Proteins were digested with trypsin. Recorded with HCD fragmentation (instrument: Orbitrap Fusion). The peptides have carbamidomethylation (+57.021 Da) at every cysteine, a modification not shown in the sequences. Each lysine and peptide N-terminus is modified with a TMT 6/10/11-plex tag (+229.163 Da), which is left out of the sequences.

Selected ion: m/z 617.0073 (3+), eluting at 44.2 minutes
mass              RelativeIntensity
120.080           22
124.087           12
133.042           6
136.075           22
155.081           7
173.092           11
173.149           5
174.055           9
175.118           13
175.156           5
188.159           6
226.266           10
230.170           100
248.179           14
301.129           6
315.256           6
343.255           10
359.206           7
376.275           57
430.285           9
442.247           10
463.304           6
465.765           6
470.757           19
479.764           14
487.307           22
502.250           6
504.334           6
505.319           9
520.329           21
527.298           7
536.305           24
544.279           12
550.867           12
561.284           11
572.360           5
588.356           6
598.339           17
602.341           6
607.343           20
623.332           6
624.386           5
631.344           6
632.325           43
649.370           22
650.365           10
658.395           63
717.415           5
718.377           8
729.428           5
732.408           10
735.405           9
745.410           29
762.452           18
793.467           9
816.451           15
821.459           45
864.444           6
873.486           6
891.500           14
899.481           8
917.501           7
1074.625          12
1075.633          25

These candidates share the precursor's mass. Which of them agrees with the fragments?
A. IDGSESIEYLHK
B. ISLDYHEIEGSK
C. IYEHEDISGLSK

B, sequence ISLDYHEIEGSK. Matched fragment ions of the b and y series: 3 for A, 12 for B and 3 for C.

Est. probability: 0.99
Peak labels:
* 376.275 = y1
* 463.304 = y2
* 520.329 = y3
* 649.370 = y4
* 762.452 = y5
* 891.500 = y6
* 343.255 = b1
* 430.285 = b2
* 658.395 = b4
* 821.459 = b5
* 479.764 = b6^2
* 544.279 = b7^2
* 873.486 = y6-18
* 470.757 = b6-18^2
* 315.256 = a1
* 793.467 = a5
* 136.075 = imm. Y
* 230.170 = intact tag